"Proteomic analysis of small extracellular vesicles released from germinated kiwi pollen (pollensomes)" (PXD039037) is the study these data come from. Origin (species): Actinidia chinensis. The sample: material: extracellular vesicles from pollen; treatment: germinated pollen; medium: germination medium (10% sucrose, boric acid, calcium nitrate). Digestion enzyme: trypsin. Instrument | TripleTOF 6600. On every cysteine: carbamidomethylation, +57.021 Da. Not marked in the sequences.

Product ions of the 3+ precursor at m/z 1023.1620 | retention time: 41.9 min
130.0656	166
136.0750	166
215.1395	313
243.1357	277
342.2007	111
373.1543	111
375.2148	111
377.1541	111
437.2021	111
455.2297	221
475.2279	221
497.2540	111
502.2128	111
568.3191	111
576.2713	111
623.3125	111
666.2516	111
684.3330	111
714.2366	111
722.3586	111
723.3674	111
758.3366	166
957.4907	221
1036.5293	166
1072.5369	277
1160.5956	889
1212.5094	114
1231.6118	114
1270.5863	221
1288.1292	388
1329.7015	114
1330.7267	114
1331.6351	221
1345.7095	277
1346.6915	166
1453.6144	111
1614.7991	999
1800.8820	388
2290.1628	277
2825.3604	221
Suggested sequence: LEYSGNNFASALWPGDGKPGLWMNSISR
Posterior probability: 0.90
Also possible: none found
PTMs: none
Calculated monoisotopic mass: 3066.4658 Da
Mass error: -0.5 ppm
From protein: Tetratricopeptide repeat protein like (CEY00_Acc32897, A0A2R6P3R1)
Location: 228-255
Species: Actinidia chinensis
Neutral mass: 3066.464 Da
Order not shown by the fragments: L1-E2, G5-N7, F8-A9, S10-A11, P14-D16, G17-K18, P19-R28
Peak labels:
130.0656	166 (?)
136.0750	166 (imm(Y))
215.1395	313 (a2)
243.1357	277 (b2)
342.2007	111 (?)
373.1543	111 (?)
375.2148	111 (?)
377.1541	111 (?)
437.2021	111 (?)
455.2297	221 (PGDGK internal)
475.2279	221 (b4-H2O)
497.2540	111 (?)
502.2128	111 (?)
568.3191	111 (?)
576.2713	111 (?)
623.3125	111 (?)
666.2516	111 (?)
684.3330	111 (?)
714.2366	111 (?)
722.3586	111 (y13-NH3++)
723.3674	111 (?)
758.3366	166 (?)
957.4907	221 (y17++)
1036.5293	166 (y19++)
1072.5369	277 (?)
1160.5956	889 (y10)
1212.5094	114 (?)
1231.6118	114 (?)
1270.5863	221 (?)
1288.1292	388 (y24++)
1329.7015	114 (?)
1330.7267	114 (?)
1331.6351	221 (y25++)
1345.7095	277 (y12)
1346.6915	166 (?)
1453.6144	111 (?)
1614.7991	999 (y15)
1800.8820	388 (y16)
2290.1628	277 (y21)
2825.3604	221 (y26)